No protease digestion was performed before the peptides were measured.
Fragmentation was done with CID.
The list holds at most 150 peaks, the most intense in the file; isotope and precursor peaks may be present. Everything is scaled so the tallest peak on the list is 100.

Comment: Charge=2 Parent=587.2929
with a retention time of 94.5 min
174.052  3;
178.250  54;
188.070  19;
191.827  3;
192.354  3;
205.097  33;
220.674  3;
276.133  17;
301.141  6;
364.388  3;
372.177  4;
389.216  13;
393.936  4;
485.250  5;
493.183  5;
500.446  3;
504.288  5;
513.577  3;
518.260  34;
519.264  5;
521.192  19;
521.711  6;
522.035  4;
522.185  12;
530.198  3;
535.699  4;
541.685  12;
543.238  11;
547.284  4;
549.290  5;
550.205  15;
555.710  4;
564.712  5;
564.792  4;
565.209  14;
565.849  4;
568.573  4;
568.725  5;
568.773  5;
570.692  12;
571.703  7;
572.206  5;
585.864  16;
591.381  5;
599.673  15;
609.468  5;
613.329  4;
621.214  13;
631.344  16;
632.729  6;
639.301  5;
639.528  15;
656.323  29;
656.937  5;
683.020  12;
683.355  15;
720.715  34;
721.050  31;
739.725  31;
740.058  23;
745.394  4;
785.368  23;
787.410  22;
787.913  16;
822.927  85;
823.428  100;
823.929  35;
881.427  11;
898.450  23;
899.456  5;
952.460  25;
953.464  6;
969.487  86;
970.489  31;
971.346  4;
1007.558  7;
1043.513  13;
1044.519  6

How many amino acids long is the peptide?
Its length is 10 residues.

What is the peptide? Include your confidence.
EEIGNLELAW (very high, 99%)

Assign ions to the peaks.
205.097: y1, 276.133: y2, 389.216: y3, 518.260: y4, 631.344: y5, 745.394: y6, 372.177: b3, 543.238: b5, 656.323: b6, 785.368: b7, 898.450: b8, 969.487: b9, 613.329: y5-18, 639.301: b6-17, 881.427: b8-17, 952.460: b9-17, 519.264: y4 isotope, 899.456: b8 isotope, 953.464: b9-17 isotope, 970.489: b9 isotope

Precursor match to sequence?
From the calculated m/z, 587.2930, an error of -0.1 ppm follows.